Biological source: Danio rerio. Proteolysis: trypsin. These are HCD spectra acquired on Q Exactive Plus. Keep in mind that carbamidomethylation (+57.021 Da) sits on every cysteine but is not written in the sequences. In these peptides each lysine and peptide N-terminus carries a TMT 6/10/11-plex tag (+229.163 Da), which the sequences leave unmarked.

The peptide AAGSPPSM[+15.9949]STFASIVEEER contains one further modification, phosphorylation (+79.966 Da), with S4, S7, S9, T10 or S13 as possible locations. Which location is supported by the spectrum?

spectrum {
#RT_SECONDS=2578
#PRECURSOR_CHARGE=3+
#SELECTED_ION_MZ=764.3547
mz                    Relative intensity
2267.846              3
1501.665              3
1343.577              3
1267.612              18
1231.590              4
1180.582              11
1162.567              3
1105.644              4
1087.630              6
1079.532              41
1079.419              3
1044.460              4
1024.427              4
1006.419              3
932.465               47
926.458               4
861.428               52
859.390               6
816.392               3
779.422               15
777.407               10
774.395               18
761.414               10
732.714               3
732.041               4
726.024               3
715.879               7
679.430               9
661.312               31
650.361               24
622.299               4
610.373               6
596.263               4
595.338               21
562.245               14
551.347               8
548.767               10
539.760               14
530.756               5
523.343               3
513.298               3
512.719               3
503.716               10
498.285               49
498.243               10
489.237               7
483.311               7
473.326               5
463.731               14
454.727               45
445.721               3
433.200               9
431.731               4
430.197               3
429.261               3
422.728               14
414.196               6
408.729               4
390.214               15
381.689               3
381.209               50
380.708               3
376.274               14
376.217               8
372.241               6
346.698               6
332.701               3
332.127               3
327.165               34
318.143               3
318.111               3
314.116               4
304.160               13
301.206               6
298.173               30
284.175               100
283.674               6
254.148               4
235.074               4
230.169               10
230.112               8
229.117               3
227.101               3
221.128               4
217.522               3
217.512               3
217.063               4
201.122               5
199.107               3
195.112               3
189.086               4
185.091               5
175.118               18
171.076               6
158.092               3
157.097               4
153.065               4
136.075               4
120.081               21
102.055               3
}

The location is S4: AAGS[+79.9663]PPSM[+15.9949]STFASIVEEER. S4 accounts for b4 at 596.263 and y13 at 1501.665, which S7 cannot do. S4, not S9, is consistent with b4 at 596.263, b8 at 1024.427 and y11 at 1267.612. The fragment evidence, b4 at 596.263, y10 at 1180.582 and y11 at 1267.612, agrees with S4 but not with T10.

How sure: 0.99
Annotation: [(102.06, "immonium E"), (120.08, "immonium F"), (158.09, "y1-NH3"), (175.12, "y1"), (230.17, "tag ion"), (301.21, "b1"), (304.16, "y2"), (314.12, "int(PSM[+15.9949]-H2O)"), (332.13, "int(PSM[+15.9949])"), (372.24, "b2"), (429.26, "b3"), (433.20, "y3"), (498.29, "b4-H3PO4"), (562.25, "y4"), (595.34, "b5-H3PO4"), (596.26, "b4"), (661.31, "y5"), (774.40, "y6"), (779.42, "b7-H3PO4"), (859.39, "b7-H2O"), (861.43, "y7"), (926.46, "b8-H3PO4"), (932.47, "y8"), (1006.42, "b8-H2O"), (1024.43, "b8"), (1079.53, "y9"), (1162.57, "y10-H2O"), (1180.58, "y10"), (1267.61, "y11"), (1501.67, "y13")]